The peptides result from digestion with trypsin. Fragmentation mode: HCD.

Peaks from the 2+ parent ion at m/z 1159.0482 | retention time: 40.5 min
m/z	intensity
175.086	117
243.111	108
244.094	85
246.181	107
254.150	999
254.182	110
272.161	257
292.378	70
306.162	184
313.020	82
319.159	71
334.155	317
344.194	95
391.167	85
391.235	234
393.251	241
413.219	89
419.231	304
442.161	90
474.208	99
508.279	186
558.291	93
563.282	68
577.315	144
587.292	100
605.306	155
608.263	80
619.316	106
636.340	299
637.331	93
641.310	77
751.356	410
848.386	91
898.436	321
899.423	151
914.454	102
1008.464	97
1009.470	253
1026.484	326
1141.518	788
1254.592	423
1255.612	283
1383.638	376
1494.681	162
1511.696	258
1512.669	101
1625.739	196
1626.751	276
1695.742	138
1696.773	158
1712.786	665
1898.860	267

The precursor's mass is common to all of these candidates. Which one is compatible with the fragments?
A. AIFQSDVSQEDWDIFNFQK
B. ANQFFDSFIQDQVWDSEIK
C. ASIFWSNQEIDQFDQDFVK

The peptide is ASIFWSNQEIDQFDQDFVK (C). Number of matched b and y ions: 0 for A, 0 for B and 17 for C.

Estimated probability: 99%
Interpreted peaks: {"b3-H2O": 254.150, "y9": 1141.518, "y14": 1712.786, "y10": 1254.592, "y6": 751.356, "y11": 1383.638, "y8": 1026.484, "y7": 898.436, "int. FW": 334.155, "b4": 419.231, "y5": 636.340, "y13 isotope": 1626.751, "y15": 1898.860, "y12": 1511.696, "b3": 272.161, "y8-NH3": 1009.470, "y3": 393.251, "a4": 391.235, "y13": 1625.739, "y4": 508.279, "int. FW-CO": 306.162, "y12-NH3": 1494.681, "b5": 605.306, "a5": 577.315, "y14-NH3": 1695.742, "int. NQ": 243.111, "y2": 246.181, "y5-NH3": 619.316, "b5-H2O": 587.292, "y8-H2O": 1008.464, "y14-NH3++": 848.386, "int. DQ": 244.094}